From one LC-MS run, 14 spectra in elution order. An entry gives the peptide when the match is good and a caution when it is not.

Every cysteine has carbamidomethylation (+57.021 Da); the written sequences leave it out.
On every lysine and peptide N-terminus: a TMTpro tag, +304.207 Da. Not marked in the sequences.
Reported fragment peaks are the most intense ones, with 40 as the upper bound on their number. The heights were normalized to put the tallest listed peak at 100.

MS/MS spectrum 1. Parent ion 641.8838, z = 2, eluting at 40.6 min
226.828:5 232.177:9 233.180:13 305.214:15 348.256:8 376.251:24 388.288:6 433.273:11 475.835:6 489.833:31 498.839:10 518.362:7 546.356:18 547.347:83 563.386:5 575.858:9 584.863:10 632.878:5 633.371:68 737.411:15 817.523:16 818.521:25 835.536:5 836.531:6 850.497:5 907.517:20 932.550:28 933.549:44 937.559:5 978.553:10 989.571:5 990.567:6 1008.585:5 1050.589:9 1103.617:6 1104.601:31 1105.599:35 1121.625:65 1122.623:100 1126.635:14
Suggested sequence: AGLKN(+0.98)GN
Est. probability: 95%
Molecular formula: C43[13C]14H97N11[15N]4O17; Neutral mass: 1281.753 Da
Annotated peaks:
226.828 5 ?
232.177 9 ?
233.180 13 ?
305.214 15 tag ion
348.256 8 a1
376.251 24 b1
388.288 6 ?
433.273 11 b2
475.835 6 ?
489.833 31 b4^2
498.839 10 ?
518.362 7 a3
546.356 18 b3
547.347 83 b5^2
563.386 5 ?
575.858 9 b6^2
584.863 10 ?
632.878 5 p-H2O^2
633.371 68 p-NH3^2
737.411 15 y4
817.523 16 ?
818.521 25 ?
835.536 5 ?
836.531 6 ?
850.497 5 y5
907.517 20 y6
932.550 28 ?
933.549 44 ?
937.559 5 ?
978.553 10 ?
989.571 5 ?
990.567 6 ?
1008.585 5 ?
1050.589 9 ?
1103.617 6 ?
1104.601 31 ?
1105.599 35 ?
1121.625 65 ?
1122.623 100 ?
1126.635 14 ?

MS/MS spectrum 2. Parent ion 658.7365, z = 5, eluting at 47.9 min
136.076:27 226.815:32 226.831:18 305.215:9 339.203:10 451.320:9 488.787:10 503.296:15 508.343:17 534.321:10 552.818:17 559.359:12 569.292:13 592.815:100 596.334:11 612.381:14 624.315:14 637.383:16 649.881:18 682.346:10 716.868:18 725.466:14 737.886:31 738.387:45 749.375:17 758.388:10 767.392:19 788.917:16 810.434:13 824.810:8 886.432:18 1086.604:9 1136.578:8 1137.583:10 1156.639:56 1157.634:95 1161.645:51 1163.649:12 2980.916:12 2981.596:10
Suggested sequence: HAVIHNQSN(+0.98)GSTYTPLQHIHNGQGAFR
Est. probability: 35%
Neutral mass: 3288.646 Da
Annotated peaks:
136.076 27 Imm-Y
226.815 32 ?
226.831 18 ?
305.215 9 tag ion
339.203 10 int. PLQ
451.320 9 ?
488.787 10 b6^2
503.296 15 ?
508.343 17 ?
534.321 10 ?
552.818 17 b7^2
559.359 12 ?
569.292 13 ?
592.815 100 ?
596.334 11 b8^2
612.381 14 b3
624.315 14 ?
637.383 16 ?
649.881 18 ?
682.346 10 ?
716.868 18 b11-H2O^2
725.466 14 b4
737.886 31 y13^2
738.387 45 y13^2 M+1
749.375 17 y7
758.388 10 ?
767.392 19 b12-H2O^2
788.917 16 ?
810.434 13 ?
824.810 8 ?
886.432 18 y8
1086.604 9 ?
1136.578 8 y10
1137.583 10 y10 M+1
1156.639 56 ?
1157.634 95 ?
1161.645 51 ?
1163.649 12 ?
2980.916 12 ?
2981.596 10 ?

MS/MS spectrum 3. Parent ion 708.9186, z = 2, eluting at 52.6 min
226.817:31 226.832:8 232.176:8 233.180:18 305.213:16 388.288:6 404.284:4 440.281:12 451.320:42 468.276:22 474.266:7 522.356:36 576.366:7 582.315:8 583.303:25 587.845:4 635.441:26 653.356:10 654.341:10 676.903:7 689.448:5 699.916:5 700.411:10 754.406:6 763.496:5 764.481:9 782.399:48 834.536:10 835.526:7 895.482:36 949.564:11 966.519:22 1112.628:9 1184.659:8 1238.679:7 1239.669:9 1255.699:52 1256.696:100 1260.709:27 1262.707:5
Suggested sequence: YN(+0.98)AQLAK
Est. probability: 90%
Other contenders: YNAQ(+0.98)LAK (confidence 10%)
Localization is not certain.
Molecular formula: C52[13C]14H107N11[15N]4O18; Neutral mass: 1415.823 Da
Annotated peaks (first sequence):
226.817 31 ?
226.832 8 ?
232.176 8 ?
233.180 18 ?
305.213 16 tag ion
388.288 6 ?
404.284 4 ?
440.281 12 a1
451.320 42 y1
468.276 22 b1
474.266 7 ?
522.356 36 y2
576.366 7 ?
582.315 8 ?
583.303 25 b2
587.845 4 ?
635.441 26 y3
653.356 10 ?
654.341 10 b3
676.903 7 ?
689.448 5 ?
699.916 5 p-H2O^2
700.411 10 p-NH3^2
754.406 6 a4
763.496 5 y4
764.481 9 ?
782.399 48 b4
834.536 10 y5
835.526 7 ?
895.482 36 b5
949.564 11 y6
966.519 22 b6
1112.628 9 ?
1184.659 8 ?
1238.679 7 ?
1239.669 9 ?
1255.699 52 ?
1256.696 100 ?
1260.709 27 ?
1262.707 5 ?

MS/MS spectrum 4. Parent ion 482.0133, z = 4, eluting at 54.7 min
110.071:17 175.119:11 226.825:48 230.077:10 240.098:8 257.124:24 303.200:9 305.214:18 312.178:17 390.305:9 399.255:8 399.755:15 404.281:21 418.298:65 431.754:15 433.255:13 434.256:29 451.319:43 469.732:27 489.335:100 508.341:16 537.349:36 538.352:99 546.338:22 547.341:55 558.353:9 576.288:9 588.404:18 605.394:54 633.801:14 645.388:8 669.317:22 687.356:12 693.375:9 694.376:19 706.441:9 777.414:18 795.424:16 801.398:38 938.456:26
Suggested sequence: LAVAN(+0.98)NVHNFVEHR
Est. probability: 85%
Other contenders: LAVANN(+0.98)VHNFVEHR (confidence 10%)
Localization is not certain.
Molecular formula: C79[13C]7H134N24[15N]2O24; Neutral mass: 1924.024 Da
Annotated peaks (first sequence):
110.071 17 Imm-H
175.119 11 y1
226.825 48 ?
230.077 10 ?
240.098 8 ?
257.124 24 ?
303.200 9 ?
305.214 18 tag ion
312.178 17 y2
390.305 9 a1
399.255 8 ?
399.755 15 ?
404.281 21 ?
418.298 65 b1
431.754 15 ?
433.255 13 ?
434.256 29 ?
451.319 43 ?
469.732 27 y7^2
489.335 100 b2
508.341 16 ?
537.349 36 ?
538.352 99 ?
546.338 22 ?
547.341 55 ?
558.353 9 ?
576.288 9 y9^2
588.404 18 b3
605.394 54 ?
633.801 14 y10^2
645.388 8 ?
669.317 22 y11^2
687.356 12 y5
693.375 9 b10^2
694.376 19 ?
706.441 9 ?
777.414 18 ?
795.424 16 ?
801.398 38 y6
938.456 26 y7

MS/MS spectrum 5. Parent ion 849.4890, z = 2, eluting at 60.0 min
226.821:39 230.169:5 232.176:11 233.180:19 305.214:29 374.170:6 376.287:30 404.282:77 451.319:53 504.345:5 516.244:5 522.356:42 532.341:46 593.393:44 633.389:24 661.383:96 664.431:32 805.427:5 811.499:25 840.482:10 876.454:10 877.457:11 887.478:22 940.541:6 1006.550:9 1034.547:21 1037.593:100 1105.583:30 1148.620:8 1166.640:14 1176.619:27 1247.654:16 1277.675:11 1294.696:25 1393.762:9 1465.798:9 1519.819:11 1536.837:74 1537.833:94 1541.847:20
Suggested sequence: VQQ(+0.98)PEFAAAK
Est. probability: 99%
Molecular formula: C65[13C]14H126N14[15N]4O22; Neutral mass: 1696.963 Da
Annotated peaks:
226.821 39 ?
230.169 5 ?
232.176 11 ?
233.180 19 ?
305.214 29 tag ion
374.170 6 int. PEF
376.287 30 a1
404.282 77 b1
451.319 53 y1
504.345 5 a2
516.244 5 int. PEFAA
522.356 42 y2
532.341 46 b2
593.393 44 y3
633.389 24 a3
661.383 96 b3
664.431 32 y4
805.427 5 ?
811.499 25 y5
840.482 10 p-H2O^2
876.454 10 ?
877.457 11 ?
887.478 22 b5
940.541 6 y6
1006.550 9 a6
1034.547 21 b6
1037.593 100 y7
1105.583 30 b7
1148.620 8 y8-H2O
1166.640 14 y8
1176.619 27 b8
1247.654 16 b9
1277.675 11 y9-NH3
1294.696 25 y9
1393.762 9 ?
1465.798 9 ?
1519.819 11 ?
1536.837 74 ?
1537.833 94 ?
1541.847 20 ?

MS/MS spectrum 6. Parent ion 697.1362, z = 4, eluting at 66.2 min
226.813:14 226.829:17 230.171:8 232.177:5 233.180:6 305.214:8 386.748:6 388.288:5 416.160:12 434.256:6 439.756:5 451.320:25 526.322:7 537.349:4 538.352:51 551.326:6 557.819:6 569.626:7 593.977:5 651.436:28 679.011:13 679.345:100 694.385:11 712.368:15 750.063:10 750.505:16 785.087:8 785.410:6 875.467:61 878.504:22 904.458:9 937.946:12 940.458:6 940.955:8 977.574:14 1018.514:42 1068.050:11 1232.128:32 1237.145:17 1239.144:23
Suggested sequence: EKGQMNTSAETIDVLSK and a sodium ion in place of a proton (+21.982 Da), position not fixed by the fragments
Est. probability: 40%
Neutral mass: 2784.516 Da
Annotated peaks:
226.813 14 ?
226.829 17 ?
230.171 8 ?
232.177 5 ?
233.180 6 ?
305.214 8 tag ion
386.748 6 ?
388.288 5 ?
416.160 12 ?
434.256 6 b1
439.756 5 ?
451.320 25 y1
526.322 7 b4^2
537.349 4 ?
538.352 51 y2
551.326 6 ?
557.819 6 ?
569.626 7 ?
593.977 5 ?
651.436 28 y3
679.011 13 ?
679.345 100 ?
694.385 11 ?
712.368 15 ?
750.063 10 ?
750.505 16 y4
785.087 8 ?
785.410 6 ?
875.467 61 ?
878.504 22 ?
904.458 9 b11^2
937.946 12 ?
940.458 6 ?
940.955 8 ?
977.574 14 ?
1018.514 42 b13^2
1068.050 11 b14^2
1232.128 32 ?
1237.145 17 ?
1239.144 23 ?

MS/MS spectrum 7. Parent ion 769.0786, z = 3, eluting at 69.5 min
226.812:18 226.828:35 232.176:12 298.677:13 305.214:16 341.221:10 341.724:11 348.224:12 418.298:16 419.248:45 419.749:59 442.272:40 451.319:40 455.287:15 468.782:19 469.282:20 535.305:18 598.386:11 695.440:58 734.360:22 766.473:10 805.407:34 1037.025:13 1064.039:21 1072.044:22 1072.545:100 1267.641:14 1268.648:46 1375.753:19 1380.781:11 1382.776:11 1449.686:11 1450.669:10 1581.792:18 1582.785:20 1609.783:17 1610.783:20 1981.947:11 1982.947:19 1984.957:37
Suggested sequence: IYDRWNEGEAAPFK selected as M+1
Est. probability: 80%
Neutral mass: 2304.214 Da (M+1 peak)
Annotated peaks:
226.812 18 ?
226.828 35 ?
232.176 12 ?
298.677 13 ?
305.214 16 tag ion
341.221 10 ?
341.724 11 ?
348.224 12 y3^2
418.298 16 b1
419.248 45 ?
419.749 59 ?
442.272 40 ?
451.319 40 y1
455.287 15 ?
468.782 19 ?
469.282 20 ?
535.305 18 ?
598.386 11 y2
695.440 58 y3
734.360 22 b9^2
766.473 10 y4
805.407 34 ?
1037.025 13 ?
1064.039 21 ?
1072.044 22 ?
1072.545 100 ?
1267.641 14 ?
1268.648 46 ?
1375.753 19 ?
1380.781 11 ?
1382.776 11 ?
1449.686 11 ?
1450.669 10 ?
1581.792 18 a11
1582.785 20 a11 M+1
1609.783 17 b11
1610.783 20 b11 M+1
1981.947 11 ?
1982.947 19 ?
1984.957 37 ?

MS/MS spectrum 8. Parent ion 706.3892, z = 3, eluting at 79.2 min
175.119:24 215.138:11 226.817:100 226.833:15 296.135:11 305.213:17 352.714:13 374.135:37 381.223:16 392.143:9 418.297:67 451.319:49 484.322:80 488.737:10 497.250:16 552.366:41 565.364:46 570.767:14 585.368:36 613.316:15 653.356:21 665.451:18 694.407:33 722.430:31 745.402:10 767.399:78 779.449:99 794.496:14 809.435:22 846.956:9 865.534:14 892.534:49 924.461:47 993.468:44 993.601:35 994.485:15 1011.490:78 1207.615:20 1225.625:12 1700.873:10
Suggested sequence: IFEDN(+0.98)SLTIGHTPLVR
Est. probability: 99%
Molecular formula: C89[13C]7H154N22[15N]2O29; Neutral mass: 2116.146 Da
Annotated peaks:
175.119 24 y1
215.138 11 int. LT
226.817 100 ?
226.833 15 ?
296.135 11 int. GHT
305.213 17 tag ion
352.714 13 y6-H2O^2
374.135 37 int. FED-H2O
381.223 16 y7-H2O^2
392.143 9 int. FED
418.297 67 b1
451.319 49 ?
484.322 80 y4
488.737 10 ?
497.250 16 ?
552.366 41 ?
565.364 46 b2
570.767 14 ?
585.368 36 y5
613.316 15 ?
653.356 21 ?
665.451 18 ?
694.407 33 b3
722.430 31 y6
745.402 10 ?
767.399 78 ?
779.449 99 y7
794.496 14 ?
809.435 22 b4
846.956 9 ?
865.534 14 ?
892.534 49 y8
924.461 47 b5
993.468 44 ?
993.601 35 ?
994.485 15 ?
1011.490 78 b6
1207.615 20 b8-H2O
1225.625 12 b8
1700.873 10 ?

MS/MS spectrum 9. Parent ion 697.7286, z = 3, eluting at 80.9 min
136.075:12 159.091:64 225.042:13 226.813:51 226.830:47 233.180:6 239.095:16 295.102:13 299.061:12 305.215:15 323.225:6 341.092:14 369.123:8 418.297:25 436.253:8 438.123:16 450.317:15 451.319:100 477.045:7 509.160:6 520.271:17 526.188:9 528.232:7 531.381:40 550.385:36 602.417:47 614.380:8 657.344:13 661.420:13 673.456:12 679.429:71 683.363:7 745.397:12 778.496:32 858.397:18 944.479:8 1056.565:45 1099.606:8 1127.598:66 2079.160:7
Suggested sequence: IIAADNGD(-18.01)AWVEVK
Est. probability: 45%
Other contenders: IIAAD(-18.01)NGDAWVEVK (confidence 40%)
Localization is not certain.
Neutral mass: 2090.164 Da
Annotated peaks (first sequence):
136.075 12 ?
159.091 64 Imm-W
225.042 13 ?
226.813 51 ?
226.830 47 ?
233.180 6 ?
239.095 16 ?
295.102 13 ?
299.061 12 ?
305.215 15 tag ion
323.225 6 ?
341.092 14 ?
369.123 8 ?
418.297 25 b1
436.253 8 ?
438.123 16 ?
450.317 15 ?
451.319 100 y1
477.045 7 ?
509.160 6 ?
520.271 17 ?
526.188 9 ?
528.232 7 ?
531.381 40 b2
550.385 36 y2
602.417 47 b3
614.380 8 ?
657.344 13 ?
661.420 13 y3-H2O
673.456 12 b4
679.429 71 y3
683.363 7 ?
745.397 12 ?
778.496 32 y4
858.397 18 ?
944.479 8 ?
1056.565 45 b8
1099.606 8 a9
1127.598 66 b9
2079.160 7 ?

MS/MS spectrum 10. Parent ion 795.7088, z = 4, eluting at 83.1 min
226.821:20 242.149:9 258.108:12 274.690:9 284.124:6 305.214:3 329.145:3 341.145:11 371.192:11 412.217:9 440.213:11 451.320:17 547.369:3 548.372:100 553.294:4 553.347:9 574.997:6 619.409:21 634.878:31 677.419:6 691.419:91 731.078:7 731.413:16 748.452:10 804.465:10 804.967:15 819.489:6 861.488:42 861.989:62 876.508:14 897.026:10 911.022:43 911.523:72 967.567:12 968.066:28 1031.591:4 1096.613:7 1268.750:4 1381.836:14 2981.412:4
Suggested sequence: TKD(-18.01)GIYLPEGGVIQEIGAEAPK
Est. probability: 45%
Other contenders: T(-18.01)KDGIYLPEGGVIQEIGAEAPK (confidence 40%)
Localization is not certain.
From protein: Copper-containing nitrite reductase (Bd2608, Q6MK08); Neutral mass: 3178.806 Da
Annotated peaks (first sequence):
226.821 20 ?
242.149 9 int. IQ
258.108 12 int. QE
274.690 9 y2^2
284.124 6 int. PEG
305.214 3 tag ion
329.145 3 int. GAEA
341.145 11 int. PEGG
371.192 11 int. IQE
412.217 9 ?
440.213 11 int. PEGGV
451.320 17 y1
547.369 3 ?
548.372 100 y2
553.294 4 int. PEGGVI
553.347 9 b5^2
574.997 6 ?
619.409 21 y3
634.878 31 b6^2
677.419 6 ?
691.419 91 b7^2
731.078 7 ?
731.413 16 ?
748.452 10 y4
804.465 10 b9^2
804.967 15 b9^2 M+1
819.489 6 y5
861.488 42 b11^2
861.989 62 b11^2 M+1
876.508 14 y6
897.026 10 ?
911.022 43 b12^2
911.523 72 b12^2 M+1
967.567 12 b13^2
968.066 28 b13^2 M+1
1031.591 4 b14^2
1096.613 7 ?
1268.750 4 b6
1381.836 14 b7
2981.412 4 ?

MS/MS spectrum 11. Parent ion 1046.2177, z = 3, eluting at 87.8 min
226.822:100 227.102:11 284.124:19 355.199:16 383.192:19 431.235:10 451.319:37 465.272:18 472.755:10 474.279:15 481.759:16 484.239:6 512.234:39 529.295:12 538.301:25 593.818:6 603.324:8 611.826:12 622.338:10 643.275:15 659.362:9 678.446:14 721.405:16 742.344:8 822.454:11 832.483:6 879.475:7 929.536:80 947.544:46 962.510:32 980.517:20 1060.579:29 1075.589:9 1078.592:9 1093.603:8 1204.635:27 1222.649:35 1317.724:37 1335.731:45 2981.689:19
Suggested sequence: none found
Neutral mass: 3135.631 Da

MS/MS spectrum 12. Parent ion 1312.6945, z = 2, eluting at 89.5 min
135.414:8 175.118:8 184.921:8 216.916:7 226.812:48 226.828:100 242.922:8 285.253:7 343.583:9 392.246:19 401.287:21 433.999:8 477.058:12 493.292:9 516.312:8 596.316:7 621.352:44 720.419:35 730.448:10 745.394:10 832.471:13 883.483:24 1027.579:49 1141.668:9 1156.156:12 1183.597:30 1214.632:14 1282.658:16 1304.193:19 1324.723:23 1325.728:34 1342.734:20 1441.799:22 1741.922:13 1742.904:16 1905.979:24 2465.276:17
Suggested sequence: STQVYGQDVW(+15.99)LPAETLDLIR
Est. probability: 75%
Neutral mass: 2623.374 Da
Annotated peaks:
135.414 8 ?
175.118 8 y1
184.921 8 ?
216.916 7 ?
226.812 48 ?
226.828 100 ?
242.922 8 ?
285.253 7 ?
343.583 9 ?
392.246 19 b1
401.287 21 y3
433.999 8 ?
477.058 12 ?
493.292 9 b2
516.312 8 y4
596.316 7 ?
621.352 44 b3
720.419 35 b4
730.448 10 y6
745.394 10 ?
832.471 13 ?
883.483 24 b5
1027.579 49 y9
1141.668 9 ?
1156.156 12 ?
1183.597 30 b8
1214.632 14 ?
1282.658 16 b9
1304.193 19 p-NH3^2
1324.723 23 y11-H2O
1325.728 34 y11-H2O M+1
1342.734 20 y11
1441.799 22 y12
1741.922 13 y15
1742.904 16 ?
1905.979 24 ?
2465.276 17 ?

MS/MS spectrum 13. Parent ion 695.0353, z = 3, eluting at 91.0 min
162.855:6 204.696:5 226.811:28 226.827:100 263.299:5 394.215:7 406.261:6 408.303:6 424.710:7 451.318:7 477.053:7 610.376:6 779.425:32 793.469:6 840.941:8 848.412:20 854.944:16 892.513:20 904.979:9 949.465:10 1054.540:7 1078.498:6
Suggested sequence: TMLELLETPPAGEVVTG with a sodium ion in place of a proton (+21.982 Da) (unlocalised)
Est. probability: 40%
Neutral mass: 2082.084 Da
Annotated peaks:
162.855 6 ?
204.696 5 ?
226.811 28 ?
226.827 100 ?
263.299 5 ?
394.215 7 ?
406.261 6 b1
408.303 6 ?
424.710 7 ?
451.318 7 ?
477.053 7 ?
610.376 6 ?
779.425 32 b4
793.469 6 ?
840.941 8 ?
848.412 20 y9
854.944 16 ?
892.513 20 b5
904.979 9 ?
949.465 10 y10
1054.540 7 ?
1078.498 6 y11

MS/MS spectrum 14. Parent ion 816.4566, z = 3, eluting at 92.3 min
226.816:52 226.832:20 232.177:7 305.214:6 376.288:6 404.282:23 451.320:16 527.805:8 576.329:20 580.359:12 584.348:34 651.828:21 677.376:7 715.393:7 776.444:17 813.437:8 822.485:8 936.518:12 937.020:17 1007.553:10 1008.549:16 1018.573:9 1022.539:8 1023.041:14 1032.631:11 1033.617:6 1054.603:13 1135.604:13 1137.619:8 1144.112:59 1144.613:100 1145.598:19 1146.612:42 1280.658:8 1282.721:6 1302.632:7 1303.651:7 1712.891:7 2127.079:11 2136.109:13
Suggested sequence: no peptide assigned
Neutral mass: 2446.348 Da

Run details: Proteins were digested with trypsin. The experiment used Orbitrap Fusion Lumos as its mass spectrometer.